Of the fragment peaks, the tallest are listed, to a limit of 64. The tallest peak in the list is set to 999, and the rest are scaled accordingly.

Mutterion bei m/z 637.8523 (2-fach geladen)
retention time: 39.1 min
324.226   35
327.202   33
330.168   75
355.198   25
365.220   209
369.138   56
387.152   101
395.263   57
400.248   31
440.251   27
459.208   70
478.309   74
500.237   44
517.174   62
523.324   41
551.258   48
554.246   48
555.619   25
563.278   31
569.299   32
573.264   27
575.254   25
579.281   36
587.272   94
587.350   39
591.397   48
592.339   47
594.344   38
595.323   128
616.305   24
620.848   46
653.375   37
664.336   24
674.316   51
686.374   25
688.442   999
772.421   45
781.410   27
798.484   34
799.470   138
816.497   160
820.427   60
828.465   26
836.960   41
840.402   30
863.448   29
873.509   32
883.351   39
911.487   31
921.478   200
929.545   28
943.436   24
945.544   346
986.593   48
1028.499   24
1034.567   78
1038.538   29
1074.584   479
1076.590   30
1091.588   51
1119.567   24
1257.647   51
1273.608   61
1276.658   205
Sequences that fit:
* SLEEQPIIAFK - 0.99
Mods: none; Monoisotopic mass: 1273.6918 Da; Share of listed intensity explained: 55%; Bond coverage: 8 of 10; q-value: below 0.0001; From protein: 3-oxoacyl-[acyl-carrier-protein] synthase-3 (SAMN05444388_101847, A0A1M6PZH4); Species: Flavobacterium johnsoniae
Marked peaks: b3 (330.17); y3 (365.22); internal-EEQ (387.15); b4 (459.21); y4 (478.31); internal-LEEQ (500.24); b5 (587.27); y5 (591.40); y10++ (594.34); y6 (688.44); y7-NH3 (799.47); y7 (816.50); y8 (945.54); y9 (1074.58)
Likely also present: SPGLTFYYVTK, charge 2, m/z 638.33; its peaks: b4 (355.20); y6 (820.43); y7 (921.48); y8 (1034.57); y9 (1091.59)

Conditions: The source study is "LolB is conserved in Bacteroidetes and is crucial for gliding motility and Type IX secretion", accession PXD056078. The analysed material came from Flavobacterium johnsoniae. Enzymatic digestion was performed using trypsin. The data come from timsTOF Pro.